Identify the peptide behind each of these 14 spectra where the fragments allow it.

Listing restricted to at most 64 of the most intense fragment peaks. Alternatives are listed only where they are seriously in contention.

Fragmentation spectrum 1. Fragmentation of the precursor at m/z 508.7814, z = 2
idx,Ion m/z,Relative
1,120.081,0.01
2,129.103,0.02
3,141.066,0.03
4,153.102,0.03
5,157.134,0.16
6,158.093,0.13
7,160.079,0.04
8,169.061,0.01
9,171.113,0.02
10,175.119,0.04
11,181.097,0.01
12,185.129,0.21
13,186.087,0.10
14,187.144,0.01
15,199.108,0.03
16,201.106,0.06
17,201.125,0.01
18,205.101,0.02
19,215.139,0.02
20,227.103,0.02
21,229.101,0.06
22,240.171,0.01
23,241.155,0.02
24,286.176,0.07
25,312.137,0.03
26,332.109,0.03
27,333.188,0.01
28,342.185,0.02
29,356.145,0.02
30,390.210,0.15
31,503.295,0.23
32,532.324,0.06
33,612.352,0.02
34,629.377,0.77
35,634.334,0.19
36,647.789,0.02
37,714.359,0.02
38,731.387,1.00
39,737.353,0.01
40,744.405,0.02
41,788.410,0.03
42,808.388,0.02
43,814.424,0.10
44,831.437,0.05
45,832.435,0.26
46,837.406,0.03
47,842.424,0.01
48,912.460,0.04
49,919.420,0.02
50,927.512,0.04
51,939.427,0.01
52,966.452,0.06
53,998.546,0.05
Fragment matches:
mz,ion
175.119,y(1) +R
333.188,y(3) +AS
390.210,y(4) +G
503.295,y(5) +L
634.334,y(6) +M
731.387,y(7) +P
832.435,y(8) +T
185.129,b(2) +AL
286.176,b(3) +T
158.093,y(1)-NH3
714.359,y(7)-NH3
814.424,y(8)-H2O
927.512,y(9)-H2O
157.134,a(2)
171.113,LG internal
181.097,TP-H2O internal
187.144,LT-CO internal
199.108,TP internal
201.106,PM-CO internal
215.139,LT internal
229.101,PM internal
342.185,PML internal
Best candidate: ALTPMLGASR (99%)
Calculated mass: 1015.5485 Da
Error: -0.2 ppm
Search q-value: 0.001
Order taken from the database: A1-L2, A8-S9

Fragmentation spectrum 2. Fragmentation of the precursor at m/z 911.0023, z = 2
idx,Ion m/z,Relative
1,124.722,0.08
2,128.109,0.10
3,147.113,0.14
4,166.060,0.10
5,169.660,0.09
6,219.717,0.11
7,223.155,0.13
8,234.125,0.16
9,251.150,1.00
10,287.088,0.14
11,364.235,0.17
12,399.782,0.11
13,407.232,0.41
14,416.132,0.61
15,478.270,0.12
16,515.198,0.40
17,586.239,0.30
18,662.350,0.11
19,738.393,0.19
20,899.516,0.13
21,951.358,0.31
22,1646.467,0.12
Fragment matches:
mz,ion
147.113,y(1) +K
407.232,y(3) +PY
478.270,y(4) +A
738.393,y(6) +PY
251.150,b(2) +LH
364.235,b(3) +I
899.516,b(8)
223.155,a(2)
Best candidate: LHITALSYIAPYAPYK (90%)
Calculated mass: 1819.9873 Da
Error: +1.5 ppm
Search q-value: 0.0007
Order taken from the database: L1-H2, T4-Y8, I9-A10, P11-Y12, P14-Y15

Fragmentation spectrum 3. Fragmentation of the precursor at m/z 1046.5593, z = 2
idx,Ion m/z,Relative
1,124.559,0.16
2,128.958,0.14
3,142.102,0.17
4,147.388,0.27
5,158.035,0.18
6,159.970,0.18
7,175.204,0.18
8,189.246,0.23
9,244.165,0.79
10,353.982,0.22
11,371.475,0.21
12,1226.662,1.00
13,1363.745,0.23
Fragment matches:
mz,ion
244.165,y(2) +PK
1226.662,y(11)
1363.745,y(12) +H
Best candidate: QVIAM[Oxidation]VAHPELIESSNLPK (60%)

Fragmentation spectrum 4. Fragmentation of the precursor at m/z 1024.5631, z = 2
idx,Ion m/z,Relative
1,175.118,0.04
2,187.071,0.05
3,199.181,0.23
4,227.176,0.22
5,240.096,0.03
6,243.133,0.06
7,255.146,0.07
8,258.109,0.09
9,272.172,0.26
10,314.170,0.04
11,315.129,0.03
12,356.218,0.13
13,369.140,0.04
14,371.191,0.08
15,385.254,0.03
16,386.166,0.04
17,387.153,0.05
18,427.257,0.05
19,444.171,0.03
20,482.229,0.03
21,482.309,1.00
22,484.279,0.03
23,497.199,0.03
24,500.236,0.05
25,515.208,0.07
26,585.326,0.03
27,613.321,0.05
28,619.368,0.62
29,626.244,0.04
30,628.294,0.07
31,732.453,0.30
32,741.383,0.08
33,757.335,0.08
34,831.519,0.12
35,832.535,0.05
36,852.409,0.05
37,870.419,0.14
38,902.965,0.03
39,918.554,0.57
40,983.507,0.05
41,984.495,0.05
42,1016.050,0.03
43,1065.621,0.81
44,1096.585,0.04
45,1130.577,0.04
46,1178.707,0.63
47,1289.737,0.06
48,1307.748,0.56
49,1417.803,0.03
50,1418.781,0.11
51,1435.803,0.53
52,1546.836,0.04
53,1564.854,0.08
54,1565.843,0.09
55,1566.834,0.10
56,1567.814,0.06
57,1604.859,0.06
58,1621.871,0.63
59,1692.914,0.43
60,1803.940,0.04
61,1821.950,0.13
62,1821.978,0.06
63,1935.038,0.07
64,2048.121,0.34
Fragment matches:
mz,ion
175.118,y(1) +R
272.172,y(2) +P
385.254,y(3) +I
482.309,y(4) +P
619.368,y(5) +H
732.453,y(6) +I
831.519,y(7) +V
918.554,y(8) +S
1065.621,y(9) +F
1178.707,y(10) +L
1307.748,y(11) +E
1435.803,y(12) +Q
1564.854,y(13) +E
1621.871,y(14) +G
1692.914,y(15) +A
1821.950,y(16) +E
1935.038,y(17) +L
227.176,b(2) +LL
356.218,b(3) +E
427.257,b(4) +A
484.279,b(5) +G
613.321,b(6) +E
741.383,b(7) +Q
870.419,b(8) +E
983.507,b(9) +L
1130.577,b(10) +F
1566.834,b(14)
255.146,y(2)-NH3
1289.737,y(11)-H2O
1417.803,y(12)-H2O
1418.781,y(12)-NH3
1546.836,y(13)-H2O
1604.859,y(14)-NH3
1803.940,y(16)-H2O
902.965,y(16)-NH3^2
852.409,b(8)-H2O
199.181,a(2)
585.326,a(6)
1016.050,parent-NH3^2
2048.121,parent
187.071,GE internal
240.096,EQ-H2O internal
243.133,LE internal
258.109,EQ internal
314.170,LEA internal
315.129,GEQ internal
369.140,EQE-H2O internal
371.191,QEL internal
386.166,AGEQ internal
387.153,EQE internal
444.171,GEQE internal
500.236,EQEL internal
Best candidate: LLEAGEQELFSVIHPIPR (99%)
Calculated mass: 2047.1102 Da
Error: +0.7 ppm
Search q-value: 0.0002
Order taken from the database: none

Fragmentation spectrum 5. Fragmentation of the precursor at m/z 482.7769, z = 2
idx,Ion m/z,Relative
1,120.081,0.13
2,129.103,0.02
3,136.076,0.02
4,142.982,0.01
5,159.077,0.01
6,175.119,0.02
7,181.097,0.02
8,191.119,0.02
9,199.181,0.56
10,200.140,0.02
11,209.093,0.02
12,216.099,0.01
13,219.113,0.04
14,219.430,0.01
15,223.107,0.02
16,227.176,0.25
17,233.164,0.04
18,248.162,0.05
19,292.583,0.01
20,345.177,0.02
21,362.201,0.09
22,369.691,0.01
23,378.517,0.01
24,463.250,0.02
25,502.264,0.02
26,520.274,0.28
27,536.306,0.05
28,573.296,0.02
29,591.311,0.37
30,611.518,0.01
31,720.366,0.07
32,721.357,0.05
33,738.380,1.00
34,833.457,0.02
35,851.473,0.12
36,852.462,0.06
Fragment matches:
mz,ion
248.162,y(2) +TK
362.201,y(3) +N
463.250,y(4) +T
520.274,y(5) +G
591.311,y(6) +A
738.380,y(7) +F
369.691,y(7)^2
851.473,y(8) +L
227.176,b(2) +IL
129.103,y(1)-H2O
345.177,y(3)-NH3
502.264,y(5)-H2O
573.296,y(6)-H2O
720.366,y(7)-H2O
721.357,y(7)-NH3
833.457,y(8)-H2O
199.181,a(2)
159.077,GT internal
191.119,FA-CO internal
216.099,TN internal
219.113,FA internal
120.081,immonium F
Best candidate: ILFAGTNTK (99%)
Calculated mass: 963.5389 Da
Error: +0.3 ppm
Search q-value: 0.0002
Order taken from the database: T8-K9

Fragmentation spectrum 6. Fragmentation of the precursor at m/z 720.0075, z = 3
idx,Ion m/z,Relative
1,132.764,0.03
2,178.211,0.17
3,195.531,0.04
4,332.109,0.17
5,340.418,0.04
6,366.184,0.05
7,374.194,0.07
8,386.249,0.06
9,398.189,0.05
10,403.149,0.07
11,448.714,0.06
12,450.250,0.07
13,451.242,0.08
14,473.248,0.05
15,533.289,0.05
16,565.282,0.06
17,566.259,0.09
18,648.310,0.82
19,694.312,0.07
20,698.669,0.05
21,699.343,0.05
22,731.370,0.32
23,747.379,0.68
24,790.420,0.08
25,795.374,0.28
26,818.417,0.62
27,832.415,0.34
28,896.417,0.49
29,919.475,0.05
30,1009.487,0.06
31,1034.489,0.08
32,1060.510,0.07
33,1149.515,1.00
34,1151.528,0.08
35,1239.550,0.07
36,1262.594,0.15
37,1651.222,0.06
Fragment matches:
mz,ion
450.250,y(3) +M[Oxidation]RK
565.282,y(4) +D
694.312,y(5) +E
795.374,y(6) +T
398.189,y(6)^2
896.417,y(7) +T
448.714,y(7)^2
1009.487,y(8) +L
1239.550,y(10) +DD
533.289,b(5)
648.310,b(6) +D
747.379,b(7) +V
374.194,b(7)^2
818.417,b(8) +A
919.475,b(9) +T
1034.489,b(10) +D
1149.515,b(11) +D
1262.594,b(12) +L
386.249,y(3)-CH4SO
731.370,y(6)-CH4SO
832.415,y(7)-CH4SO
566.259,b(11)-H2O^2
790.420,a(8)
332.109,TDD internal
403.149,ATDD internal
Best candidate: RFGTADVATDDLTTEDM[Oxidation]RK (99%)
Calculated mass: 2157.0008 Da
Error: -0.1 ppm
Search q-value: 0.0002
Order taken from the database: R1-A5, M17-K19

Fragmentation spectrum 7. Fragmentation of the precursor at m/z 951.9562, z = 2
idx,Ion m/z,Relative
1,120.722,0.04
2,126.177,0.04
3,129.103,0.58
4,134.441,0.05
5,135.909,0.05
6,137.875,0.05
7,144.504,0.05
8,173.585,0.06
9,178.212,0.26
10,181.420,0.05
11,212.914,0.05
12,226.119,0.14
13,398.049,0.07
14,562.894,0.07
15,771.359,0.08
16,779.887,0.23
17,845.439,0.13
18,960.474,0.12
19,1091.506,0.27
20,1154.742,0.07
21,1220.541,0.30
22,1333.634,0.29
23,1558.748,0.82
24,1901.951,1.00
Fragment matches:
mz,ion
845.439,y(7)
960.474,y(8) +D
1091.506,y(9) +M
1220.541,y(10) +E
1333.634,y(11) +L
1558.748,y(13) +PQ
771.359,y(13)-NH3^2
226.119,PQ internal
Best candidate: DTKPQLEMDLAEDEIR (90%)
Calculated mass: 1901.9041 Da
Error: -3.3 ppm
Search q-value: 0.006
Order taken from the database: D1-K3, P4-Q5, L10-R16

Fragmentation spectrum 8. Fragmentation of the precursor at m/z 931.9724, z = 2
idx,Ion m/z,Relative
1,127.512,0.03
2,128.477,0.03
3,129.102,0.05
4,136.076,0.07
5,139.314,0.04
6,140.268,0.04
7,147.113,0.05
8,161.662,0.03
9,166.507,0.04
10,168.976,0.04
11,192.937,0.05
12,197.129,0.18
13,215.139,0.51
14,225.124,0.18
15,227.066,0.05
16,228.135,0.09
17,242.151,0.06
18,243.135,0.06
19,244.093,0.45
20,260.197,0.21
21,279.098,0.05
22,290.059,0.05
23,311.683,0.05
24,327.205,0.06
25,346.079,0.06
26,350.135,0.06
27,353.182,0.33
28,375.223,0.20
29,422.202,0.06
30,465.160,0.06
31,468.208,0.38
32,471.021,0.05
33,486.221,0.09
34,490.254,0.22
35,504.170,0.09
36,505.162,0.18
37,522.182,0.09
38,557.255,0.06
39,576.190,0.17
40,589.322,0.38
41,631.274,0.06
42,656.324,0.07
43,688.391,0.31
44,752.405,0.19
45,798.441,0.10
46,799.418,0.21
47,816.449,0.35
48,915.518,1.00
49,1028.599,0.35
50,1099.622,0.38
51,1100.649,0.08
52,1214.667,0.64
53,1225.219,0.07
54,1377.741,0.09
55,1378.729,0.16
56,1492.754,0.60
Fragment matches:
mz,ion
147.113,y(1) +K
260.197,y(2) +L
375.223,y(3) +D
490.254,y(4) +D
589.322,y(5) +V
688.391,y(6) +V
816.449,y(7) +Q
915.518,y(8) +V
1028.599,y(9) +I
1214.667,y(11) +DA
1377.741,y(12) +Y
1492.754,y(13) +D
243.135,b(2) +EI
486.221,b(4) +QD
129.102,y(1)-H2O
798.441,y(7)-H2O
799.418,y(7)-NH3
225.124,b(2)-H2O
353.182,b(3)-H2O
468.208,b(4)-H2O
631.274,b(5)-H2O
215.139,a(2)
228.135,VQ internal
242.151,IQ internal
244.093,QD internal
279.098,DY internal
327.205,VQV internal
350.135,YDA internal
465.160,DYDA internal
522.182,QDYD internal
136.076,immonium Y
Best candidate: EIQDYDAIVQVVDDLK (99%)
Calculated mass: 1861.9309 Da
Error: -0.4 ppm
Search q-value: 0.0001
Order taken from the database: E1-I2, D6-A7

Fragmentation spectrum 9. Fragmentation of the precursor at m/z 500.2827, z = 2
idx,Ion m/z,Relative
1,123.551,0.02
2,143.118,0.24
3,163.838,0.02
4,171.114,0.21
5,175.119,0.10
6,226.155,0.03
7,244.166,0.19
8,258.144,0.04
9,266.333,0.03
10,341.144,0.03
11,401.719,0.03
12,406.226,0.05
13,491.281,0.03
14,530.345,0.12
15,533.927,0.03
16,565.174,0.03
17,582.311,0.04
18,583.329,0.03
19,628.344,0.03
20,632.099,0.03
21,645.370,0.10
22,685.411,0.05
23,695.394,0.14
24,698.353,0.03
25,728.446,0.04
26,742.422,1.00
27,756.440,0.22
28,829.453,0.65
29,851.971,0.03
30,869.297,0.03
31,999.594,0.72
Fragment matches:
mz,ion
175.119,y(1) +R
530.345,y(4) +QVK
645.370,y(5) +D
742.422,y(6) +P
829.453,y(7) +S
171.114,b(2) +GL
258.144,b(3) +S
628.344,y(5)-NH3
406.226,y(7)-H2O^2
143.118,a(2)
491.281,parent-H2O^2
341.144,PDQ internal
Best candidate: GLSPDQVKR (99%)
Calculated mass: 998.5509 Da
Error: -0.0 ppm
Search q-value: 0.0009
Order taken from the database: G1-L2, Q6-K8

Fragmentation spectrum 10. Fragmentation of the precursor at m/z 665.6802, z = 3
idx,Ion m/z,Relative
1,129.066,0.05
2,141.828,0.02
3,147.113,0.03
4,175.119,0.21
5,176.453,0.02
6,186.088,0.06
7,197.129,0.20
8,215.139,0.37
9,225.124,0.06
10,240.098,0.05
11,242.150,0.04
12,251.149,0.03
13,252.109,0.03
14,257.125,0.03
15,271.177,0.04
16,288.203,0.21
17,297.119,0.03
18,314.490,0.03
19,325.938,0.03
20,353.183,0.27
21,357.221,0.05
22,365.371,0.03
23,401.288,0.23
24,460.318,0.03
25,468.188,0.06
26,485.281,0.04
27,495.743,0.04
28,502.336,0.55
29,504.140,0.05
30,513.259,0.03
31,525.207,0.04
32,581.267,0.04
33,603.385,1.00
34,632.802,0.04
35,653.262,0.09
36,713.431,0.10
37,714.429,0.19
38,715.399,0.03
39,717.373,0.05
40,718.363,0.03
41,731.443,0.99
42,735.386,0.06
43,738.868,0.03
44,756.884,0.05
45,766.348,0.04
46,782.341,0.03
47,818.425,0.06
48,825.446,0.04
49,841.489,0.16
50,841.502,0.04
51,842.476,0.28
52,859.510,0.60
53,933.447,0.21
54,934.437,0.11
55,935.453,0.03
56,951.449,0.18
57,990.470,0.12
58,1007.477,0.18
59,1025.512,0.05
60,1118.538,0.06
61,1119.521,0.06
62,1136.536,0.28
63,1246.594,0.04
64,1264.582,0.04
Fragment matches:
mz,ion
175.119,y(1) +R
288.203,y(2) +L
401.288,y(3) +I
502.336,y(4) +T
603.385,y(5) +T
731.443,y(6) +Q
859.510,y(7) +Q
735.386,b(6)
951.449,b(8) +TD
1136.536,b(10) +GQ
632.802,b(11)^2 +Q
271.177,y(2)-NH3
713.431,y(6)-H2O
357.221,y(6)-H2O^2
841.489,y(7)-H2O
842.476,y(7)-NH3
485.281,y(8)-H2O^2
225.124,b(2)-H2O
353.183,b(3)-H2O
717.373,b(6)-H2O
818.425,b(7)-H2O
933.447,b(8)-H2O
934.437,b(8)-NH3
990.470,b(9)-H2O
1246.594,b(11)-H2O
215.139,a(2)
186.088,GQ internal
242.150,LQ internal
251.149,IH internal
252.109,HN internal
257.125,QQ internal
468.188,HNTD internal
Best candidate: ELQIHNTDGQQQTTILR (99%)
Calculated mass: 1994.0181 Da
Error: +0.3 ppm
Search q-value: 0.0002
Order taken from the database: E1-N6, T7-D8, G9-Q10

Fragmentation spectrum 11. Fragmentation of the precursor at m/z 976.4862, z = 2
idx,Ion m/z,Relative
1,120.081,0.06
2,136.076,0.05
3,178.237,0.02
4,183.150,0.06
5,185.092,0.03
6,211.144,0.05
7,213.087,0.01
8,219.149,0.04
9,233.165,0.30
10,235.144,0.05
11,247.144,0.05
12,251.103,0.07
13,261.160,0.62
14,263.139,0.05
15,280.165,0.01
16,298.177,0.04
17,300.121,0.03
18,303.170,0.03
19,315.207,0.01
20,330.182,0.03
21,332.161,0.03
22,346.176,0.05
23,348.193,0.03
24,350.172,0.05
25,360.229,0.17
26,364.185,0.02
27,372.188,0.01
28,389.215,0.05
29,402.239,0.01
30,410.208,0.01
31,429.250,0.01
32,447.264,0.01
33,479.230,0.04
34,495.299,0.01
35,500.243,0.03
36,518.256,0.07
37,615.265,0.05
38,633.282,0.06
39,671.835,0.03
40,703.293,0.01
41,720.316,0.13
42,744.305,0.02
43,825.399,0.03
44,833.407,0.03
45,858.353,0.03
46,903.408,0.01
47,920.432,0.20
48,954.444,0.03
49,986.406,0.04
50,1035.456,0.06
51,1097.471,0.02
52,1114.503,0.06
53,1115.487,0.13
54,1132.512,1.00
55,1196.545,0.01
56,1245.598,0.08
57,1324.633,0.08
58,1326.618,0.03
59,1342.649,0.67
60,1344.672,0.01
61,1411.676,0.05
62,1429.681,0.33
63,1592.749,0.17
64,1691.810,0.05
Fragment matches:
mz,ion
389.215,y(3) +NQK
518.256,y(4) +E
633.282,y(5) +D
720.316,y(6) +S
833.407,y(7) +L
920.432,y(8) +S
1035.456,y(9) +D
1132.512,y(10) +P
1245.598,y(11) +L
1342.649,y(12) +P
671.835,y(12)^2
1429.681,y(13) +S
1592.749,y(14) +Y
1691.810,y(15) +V
261.160,b(2) +IF
360.229,b(3) +V
372.188,y(3)-NH3
500.243,y(4)-H2O
703.293,y(6)-NH3
903.408,y(8)-NH3
1114.503,y(10)-H2O
1115.487,y(10)-NH3
1324.633,y(12)-H2O
1411.676,y(13)-H2O
233.165,a(2)
183.150,PL-CO internal
185.092,SP internal
211.144,PL internal
213.087,PD internal
219.149,FV-CO internal
235.144,VY-CO internal
247.144,FV internal
251.103,YS internal
263.139,VY internal
280.165,SPL-H2O internal
298.177,SPL internal
300.121,PDS internal
332.161,VYS-H2O internal
350.172,VYS internal
410.208,FVY internal
615.265,PDSLSD internal
120.081,immonium F
136.076,immonium Y
Best candidate: IFVYSPLPDSLSDENQK (99%)
Calculated mass: 1950.9575 Da
Error: +0.2 ppm
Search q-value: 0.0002
Order taken from the database: I1-F2, N15-K17

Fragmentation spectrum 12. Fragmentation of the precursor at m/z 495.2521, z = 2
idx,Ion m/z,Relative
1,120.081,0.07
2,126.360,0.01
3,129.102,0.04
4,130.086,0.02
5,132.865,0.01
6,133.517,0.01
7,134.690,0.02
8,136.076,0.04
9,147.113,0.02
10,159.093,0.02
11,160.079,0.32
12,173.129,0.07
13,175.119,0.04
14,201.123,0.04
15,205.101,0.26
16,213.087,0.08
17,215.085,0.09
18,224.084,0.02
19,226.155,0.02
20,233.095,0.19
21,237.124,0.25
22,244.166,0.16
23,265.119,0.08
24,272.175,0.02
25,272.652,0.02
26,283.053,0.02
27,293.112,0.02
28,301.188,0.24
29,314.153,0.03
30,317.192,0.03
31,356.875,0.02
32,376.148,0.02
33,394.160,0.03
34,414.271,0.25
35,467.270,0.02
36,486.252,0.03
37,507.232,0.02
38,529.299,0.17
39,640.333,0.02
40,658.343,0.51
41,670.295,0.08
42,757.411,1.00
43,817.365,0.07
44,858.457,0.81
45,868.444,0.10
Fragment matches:
mz,ion
147.113,y(1) +K
244.166,y(2) +P
301.188,y(3) +G
414.271,y(4) +L
529.299,y(5) +D
658.343,y(6) +E
757.411,y(7) +V
858.457,y(8) +T
233.095,b(2) +MT
129.102,y(1)-H2O
130.086,y(1)-NH3
226.155,y(2)-H2O
640.333,y(6)-H2O
215.085,b(2)-H2O
314.153,b(3)-H2O
205.101,a(2)
486.252,parent-H2O^2
173.129,TV-CO internal
201.123,TV internal
Best candidate: MTVEDLGPK (99%)
Calculated mass: 988.4899 Da
Error: -0.3 ppm
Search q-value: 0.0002
Order taken from the database: none

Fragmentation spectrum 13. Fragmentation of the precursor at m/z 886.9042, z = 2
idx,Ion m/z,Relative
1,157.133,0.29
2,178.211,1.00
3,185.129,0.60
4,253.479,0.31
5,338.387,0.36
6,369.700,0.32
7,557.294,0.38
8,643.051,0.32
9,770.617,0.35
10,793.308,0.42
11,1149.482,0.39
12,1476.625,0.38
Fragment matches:
mz,ion
793.308,y(6)
1149.482,y(9) +NEL
185.129,b(2) +AL
157.133,a(2)
Best candidate: ALIYYNELWDDDDK (60%)

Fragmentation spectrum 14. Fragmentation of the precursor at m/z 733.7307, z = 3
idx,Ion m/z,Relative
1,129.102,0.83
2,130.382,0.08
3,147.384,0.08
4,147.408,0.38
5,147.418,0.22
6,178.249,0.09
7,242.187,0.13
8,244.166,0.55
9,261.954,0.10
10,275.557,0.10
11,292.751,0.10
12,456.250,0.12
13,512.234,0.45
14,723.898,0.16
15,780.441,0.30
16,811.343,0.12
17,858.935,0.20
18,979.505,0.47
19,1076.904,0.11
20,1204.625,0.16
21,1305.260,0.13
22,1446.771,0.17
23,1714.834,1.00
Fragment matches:
mz,ion
244.166,y(2) +PK
456.250,y(4) +PD
780.441,y(7) +PAR
1446.771,y(13)
723.898,y(13)^2
979.505,y(18)^2
242.187,b(2) +LK
129.102,y(1)-H2O
512.234,PGEID internal
Best candidate: LKPGEIDPNPETKPARPDPK (90%)
Calculated mass: 2198.1695 Da
Error: +0.3 ppm
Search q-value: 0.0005
Order taken from the database: L1-K2, P3-D7, P8-K13, P14-R16, P17-D18, P19-K20

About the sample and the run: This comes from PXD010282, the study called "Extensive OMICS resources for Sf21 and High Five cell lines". Organisms in this study: Spodoptera frugiperda and Trichoplusia ni. Peptides were generated by digestion with trypsin. Fragment peaks have been charge-reduced to 1+ wherever their charge could be determined.